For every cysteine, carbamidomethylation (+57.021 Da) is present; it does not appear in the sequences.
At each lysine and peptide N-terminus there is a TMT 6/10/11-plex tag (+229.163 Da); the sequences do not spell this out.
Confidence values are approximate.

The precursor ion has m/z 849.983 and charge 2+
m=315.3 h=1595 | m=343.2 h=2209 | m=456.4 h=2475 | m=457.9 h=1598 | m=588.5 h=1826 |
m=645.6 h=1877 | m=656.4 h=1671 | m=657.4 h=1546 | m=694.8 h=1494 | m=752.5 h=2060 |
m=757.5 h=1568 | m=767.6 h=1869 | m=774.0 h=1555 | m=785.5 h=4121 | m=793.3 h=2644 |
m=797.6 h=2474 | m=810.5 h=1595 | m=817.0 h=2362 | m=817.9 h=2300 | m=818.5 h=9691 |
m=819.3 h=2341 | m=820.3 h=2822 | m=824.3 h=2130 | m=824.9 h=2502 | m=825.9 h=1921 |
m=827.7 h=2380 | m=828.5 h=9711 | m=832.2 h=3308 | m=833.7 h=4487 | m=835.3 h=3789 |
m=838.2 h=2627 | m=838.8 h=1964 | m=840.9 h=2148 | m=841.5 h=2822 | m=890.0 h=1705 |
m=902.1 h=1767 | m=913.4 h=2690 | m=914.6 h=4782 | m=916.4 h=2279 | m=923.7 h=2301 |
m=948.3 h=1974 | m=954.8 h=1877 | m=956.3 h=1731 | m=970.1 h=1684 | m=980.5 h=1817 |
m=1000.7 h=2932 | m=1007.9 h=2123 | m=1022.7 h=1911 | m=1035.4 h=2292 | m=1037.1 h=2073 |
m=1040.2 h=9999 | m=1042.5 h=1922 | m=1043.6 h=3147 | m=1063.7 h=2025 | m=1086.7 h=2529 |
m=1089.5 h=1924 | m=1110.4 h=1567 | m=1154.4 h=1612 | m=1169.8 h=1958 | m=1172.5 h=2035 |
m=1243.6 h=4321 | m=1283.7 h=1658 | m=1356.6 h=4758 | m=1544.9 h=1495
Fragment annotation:
* 657.4 = y5
* 914.6 = y7
* 457.9 = y7^2+
* 1043.6 = y8
* 1172.5 = y9
* 1243.6 = y10
* 1356.6 = y11
* 343.2 = b1
* 456.4 = b2
* 656.4 = b4
* 1042.5 = b7
* 1283.7 = b9
* 315.3 = a1
* 757.5 = a5
* 785.5 = y6 or b5
* 840.9 = precursor-18^2+
Matches:
#1 LLAEEEQQLLQR (prob. 99%)
Mods: only the fixed ones
Formula: C71[13C]4H128N19[15N]O24
Calculated mass: 1697.9515 Da
Organism: Homo sapiens
Order taken from the database: E6-Q7, Q8-L9, L10-R12

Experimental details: organism=Homo sapiens. Experimental condition: fraction: 18. The digesting enzyme was trypsin. Instrument = Orbitrap Fusion Lumos; fragmentation = CID. Expect fragment mass errors of up to 0.5 m/z.